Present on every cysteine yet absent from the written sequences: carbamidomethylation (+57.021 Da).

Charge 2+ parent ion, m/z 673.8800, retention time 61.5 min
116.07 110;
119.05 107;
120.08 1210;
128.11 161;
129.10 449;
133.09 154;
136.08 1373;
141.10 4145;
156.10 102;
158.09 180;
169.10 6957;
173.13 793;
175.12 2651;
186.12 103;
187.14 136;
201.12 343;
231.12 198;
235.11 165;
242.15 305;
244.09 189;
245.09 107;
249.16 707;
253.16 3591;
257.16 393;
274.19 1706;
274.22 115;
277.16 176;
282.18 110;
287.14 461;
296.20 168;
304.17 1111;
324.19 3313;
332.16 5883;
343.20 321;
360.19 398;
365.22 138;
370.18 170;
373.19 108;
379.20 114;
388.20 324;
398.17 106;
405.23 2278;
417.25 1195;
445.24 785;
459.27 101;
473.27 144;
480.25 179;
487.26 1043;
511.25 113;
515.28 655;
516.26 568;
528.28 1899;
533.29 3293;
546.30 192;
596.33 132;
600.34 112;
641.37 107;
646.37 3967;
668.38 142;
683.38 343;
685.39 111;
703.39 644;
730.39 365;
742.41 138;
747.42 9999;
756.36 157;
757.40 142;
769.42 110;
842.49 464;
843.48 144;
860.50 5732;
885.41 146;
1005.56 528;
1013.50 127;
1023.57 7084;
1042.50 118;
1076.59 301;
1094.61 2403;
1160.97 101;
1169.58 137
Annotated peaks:
128.11 a(1)
136.08 imm(Y)
141.10 internal-PA-CO
156.10 b(1)
158.09 y(1)-NH3
169.10 internal-PA
175.12 y(1)
231.12 internal-MV
235.11 internal-AY
242.15 internal-IQ
249.16 internal-YL-CO
253.16 b(2)
257.16 y(2)-NH3
274.19 y(2)
277.16 internal-YL
296.20 a(3)
324.19 b(3)
332.16 internal-PAY
343.20 internal-TIQ
373.19 internal-IQM
388.20 y(3)-NH3
405.23 y(3)
445.24 internal-PAYL
487.26 b(4)
515.28 y(4)-H2O
516.26 y(4)-NH3
533.29 y(4)
546.30 internal-PAYLT
596.33 y(10)²⁺
600.34 b(5)
646.37 y(5)
683.38 b(6)-H2O
730.39 y(6)-NH3
747.42 y(6)
842.49 y(7)-H2O
843.48 y(7)-NH3
860.50 y(7)
1005.56 y(8)-H2O
1023.57 y(8)
1076.59 y(9)-H2O
1094.61 y(9)
Assignment: (ac)-LPAYLTIQMVR (firm, 99%)
Modified residues: acetylation on the N-terminus
Matched intensity: 86%
Protein match: Ubiquitin carboxyl-terminal hydrolase 14 (USP14, P54578)
Location: 320-330
Species: Homo sapiens
Precursor neutral mass: 1345.745 Da
Likely interfering peptide: KSLIDQFFGVEFETTMK [z=3] - y(3) 379.20, y(4) 480.25, b(6) 685.39, y(6) 756.36, y(7) 885.41

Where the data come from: The analysed material came from Homo sapiens. Protease for the digest: trypsin. Fragmentation was carried out by HCD.